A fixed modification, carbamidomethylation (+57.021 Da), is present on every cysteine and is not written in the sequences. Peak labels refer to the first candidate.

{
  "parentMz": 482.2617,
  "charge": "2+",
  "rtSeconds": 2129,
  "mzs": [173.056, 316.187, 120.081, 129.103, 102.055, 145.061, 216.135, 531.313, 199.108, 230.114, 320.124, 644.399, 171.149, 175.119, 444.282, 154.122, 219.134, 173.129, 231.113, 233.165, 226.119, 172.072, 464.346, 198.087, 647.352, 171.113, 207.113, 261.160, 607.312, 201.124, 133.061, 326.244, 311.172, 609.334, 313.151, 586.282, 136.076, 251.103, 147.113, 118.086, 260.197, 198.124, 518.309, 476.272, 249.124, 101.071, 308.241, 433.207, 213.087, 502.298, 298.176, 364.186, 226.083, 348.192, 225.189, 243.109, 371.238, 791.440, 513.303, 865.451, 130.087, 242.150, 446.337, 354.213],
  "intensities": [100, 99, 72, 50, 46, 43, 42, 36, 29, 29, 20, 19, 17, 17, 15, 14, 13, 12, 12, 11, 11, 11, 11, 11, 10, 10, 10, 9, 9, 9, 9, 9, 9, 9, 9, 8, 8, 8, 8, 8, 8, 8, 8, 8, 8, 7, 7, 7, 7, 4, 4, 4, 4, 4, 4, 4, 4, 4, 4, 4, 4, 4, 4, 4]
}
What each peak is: 102.055 = imm(E), 118.086 = y1, 120.081 = imm(F), 145.061 = a1, 171.113 = internal-PT-CO, 173.056 = b1, 198.124 = internal-SK-H2O, 199.108 = internal-PT, 201.124 = y2-H2O, 216.135 = internal-SK, 219.134 = y2, 233.165 = internal-FL-CO, 261.160 = internal-FL, 298.176 = y3-H2O, 316.187 = y3, 320.124 = b2, 348.192 = internal-FLS, 433.207 = b3, 444.282 = y4, 513.303 = y5-H2O, 531.313 = y5, 644.399 = y6
What it could be:
  [+43.0058]-EFLSKPTV	probable, 90%
Theoretical neutral mass: 962.5073 Da
Mass error: +1.6 ppm
Share of listed intensity explained: 60%
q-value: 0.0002
Observed mass: 962.509 Da
Stretches of unproven order: none

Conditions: The sample was taken from Mus musculus. Sample conditions: strain: NIH3T3; material: cell lysate; extract: biotinylated 20(S)-hydroxycholesterol probe pulldown. Digestion: trypsin. Fragmentation technique: HCD.